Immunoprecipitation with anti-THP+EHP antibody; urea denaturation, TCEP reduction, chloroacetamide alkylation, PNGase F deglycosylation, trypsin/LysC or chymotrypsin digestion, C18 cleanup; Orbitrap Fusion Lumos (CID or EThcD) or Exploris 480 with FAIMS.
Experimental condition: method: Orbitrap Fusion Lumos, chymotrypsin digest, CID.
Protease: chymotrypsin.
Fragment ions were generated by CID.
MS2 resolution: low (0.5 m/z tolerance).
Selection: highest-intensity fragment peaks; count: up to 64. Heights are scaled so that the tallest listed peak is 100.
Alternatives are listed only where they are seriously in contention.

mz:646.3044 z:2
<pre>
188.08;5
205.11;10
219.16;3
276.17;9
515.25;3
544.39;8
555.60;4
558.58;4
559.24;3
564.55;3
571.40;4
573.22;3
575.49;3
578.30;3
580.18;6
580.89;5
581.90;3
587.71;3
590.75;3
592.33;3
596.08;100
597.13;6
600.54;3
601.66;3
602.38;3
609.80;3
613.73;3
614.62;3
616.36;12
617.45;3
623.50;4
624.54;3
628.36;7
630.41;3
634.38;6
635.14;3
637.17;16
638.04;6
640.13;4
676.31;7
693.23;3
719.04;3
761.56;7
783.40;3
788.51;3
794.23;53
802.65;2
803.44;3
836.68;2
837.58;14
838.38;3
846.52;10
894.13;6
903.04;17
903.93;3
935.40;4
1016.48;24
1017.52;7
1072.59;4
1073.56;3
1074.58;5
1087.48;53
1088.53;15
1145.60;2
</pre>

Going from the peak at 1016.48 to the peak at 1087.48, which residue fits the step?
With a residue mass of 71.04, alanine (A) matches the gap of 71.00.

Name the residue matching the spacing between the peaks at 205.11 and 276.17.
The gap equals 71.06 and corresponds to alanine (A), which has a residue mass of 71.04.

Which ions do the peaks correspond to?
y1 205.11, y2 276.17, y6 676.31, y8 935.40, b5 616.36, b7 788.51, b9 1016.48, b10 1087.48, parent-H2O²⁺ 637.17, b5 M+1 617.45, b9 M+1 1017.52, b10 M+1 1088.53

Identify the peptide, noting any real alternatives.
KVEC[+57.0215]VGDDIAW
Confidence: very high, 99%